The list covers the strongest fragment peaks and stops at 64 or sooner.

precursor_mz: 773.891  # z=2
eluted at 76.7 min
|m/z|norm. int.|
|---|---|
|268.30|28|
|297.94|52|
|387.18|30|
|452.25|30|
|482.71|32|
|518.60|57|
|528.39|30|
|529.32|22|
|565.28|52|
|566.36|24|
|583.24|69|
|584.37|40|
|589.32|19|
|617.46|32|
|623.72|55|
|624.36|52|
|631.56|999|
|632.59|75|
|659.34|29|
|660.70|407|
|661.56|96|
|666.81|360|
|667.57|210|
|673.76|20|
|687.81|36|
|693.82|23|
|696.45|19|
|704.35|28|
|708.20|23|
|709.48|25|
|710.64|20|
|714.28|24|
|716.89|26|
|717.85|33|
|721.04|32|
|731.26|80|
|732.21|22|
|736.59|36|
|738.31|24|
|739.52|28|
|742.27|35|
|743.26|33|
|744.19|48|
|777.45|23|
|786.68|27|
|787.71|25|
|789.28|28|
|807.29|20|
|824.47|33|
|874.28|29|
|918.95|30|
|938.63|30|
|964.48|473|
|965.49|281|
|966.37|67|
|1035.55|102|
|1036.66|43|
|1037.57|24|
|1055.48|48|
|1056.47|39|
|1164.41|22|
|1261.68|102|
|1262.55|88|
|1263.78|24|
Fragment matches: 631.56 [y11 2+] | 964.48 [y8] | 666.81 [y12 2+] | 965.49 [y8 isotope] | 1035.55 [y9] | 1261.68 [y11] | 1262.55 [y11 isotope] | 583.24 [b6] | 565.28 [b6-H2O] | 1036.66 [y9 isotope] | 617.46 [y5] | 387.18 [y3] | 268.30 [b3-H2O] | 704.35 [y6] | 566.36 [b6-H2O isotope]
First choice: ITAPEAPYSDDVLR
Estimated confidence: high, 99%
Alternatives: nothing close
Modifications: none; Monoisotopic mass: 1545.7675 Da; Intensity explained: 54%; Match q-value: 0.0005; Observed mass: 1545.767 Da; Order taken from the database: I1-T2, P4-E5, P7-Y8, V12-R14

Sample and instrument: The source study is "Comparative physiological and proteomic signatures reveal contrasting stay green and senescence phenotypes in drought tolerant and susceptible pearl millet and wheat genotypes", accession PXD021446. Organisms in this study: Triticum aestivum and [Pennisetum] glaucum subsp. monodii. Comparative physiological and proteomic study of drought stress responses in drought-tolerant and susceptible genotypes of pearl millet (843-22B, ICTP8203) and wheat (White Fife, TRI 5630). Roots, leaves and seeds were collected from well-watered control and drought-stressed plants with four biological replicates per condition to define stay-green and senescence proteome signatures. The sample: extract: total protein, SDS-PAGE pre-fractionated, in-gel tryptic digest. The digesting enzyme was trypsin. How were the spectra acquired? On LTQ Orbitrap Elite, using CID. Fragment tolerance: 0.5 m/z.